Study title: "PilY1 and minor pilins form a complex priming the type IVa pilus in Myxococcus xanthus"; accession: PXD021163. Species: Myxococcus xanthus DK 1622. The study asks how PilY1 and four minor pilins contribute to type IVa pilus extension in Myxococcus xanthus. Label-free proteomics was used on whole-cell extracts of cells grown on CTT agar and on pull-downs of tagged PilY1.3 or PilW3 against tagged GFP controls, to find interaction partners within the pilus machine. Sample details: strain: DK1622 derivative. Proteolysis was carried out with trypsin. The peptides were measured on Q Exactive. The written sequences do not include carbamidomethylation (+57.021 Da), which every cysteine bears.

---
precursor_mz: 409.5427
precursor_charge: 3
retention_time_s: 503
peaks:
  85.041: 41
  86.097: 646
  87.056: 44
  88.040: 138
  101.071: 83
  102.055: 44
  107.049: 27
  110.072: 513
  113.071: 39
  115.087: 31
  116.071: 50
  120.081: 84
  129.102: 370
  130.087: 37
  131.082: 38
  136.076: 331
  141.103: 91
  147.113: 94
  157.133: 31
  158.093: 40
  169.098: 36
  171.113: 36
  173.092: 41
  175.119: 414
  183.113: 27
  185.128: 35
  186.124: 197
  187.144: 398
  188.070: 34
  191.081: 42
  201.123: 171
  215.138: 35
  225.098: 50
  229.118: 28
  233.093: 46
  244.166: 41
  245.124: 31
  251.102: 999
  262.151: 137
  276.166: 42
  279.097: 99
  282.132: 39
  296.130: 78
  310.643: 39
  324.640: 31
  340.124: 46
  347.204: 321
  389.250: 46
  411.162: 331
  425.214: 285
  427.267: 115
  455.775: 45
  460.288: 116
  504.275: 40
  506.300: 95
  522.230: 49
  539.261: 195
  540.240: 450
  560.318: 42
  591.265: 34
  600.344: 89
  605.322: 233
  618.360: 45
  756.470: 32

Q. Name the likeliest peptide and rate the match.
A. HSDAPTGTIATR [0.99]

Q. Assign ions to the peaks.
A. 86.097 imm L/I, 88.040 imm D, 110.072 imm H, 158.093 y(1)-NH3, 175.119 y(1), 225.098 b(2), 276.166 y(2), 296.130 b(6)-H2O^2+, 324.640 b(7)-H2O^2+, 340.124 b(3), 347.204 y(3), 411.162 b(4), 460.288 y(4), 600.344 y(6)-H2O, 618.360 y(6)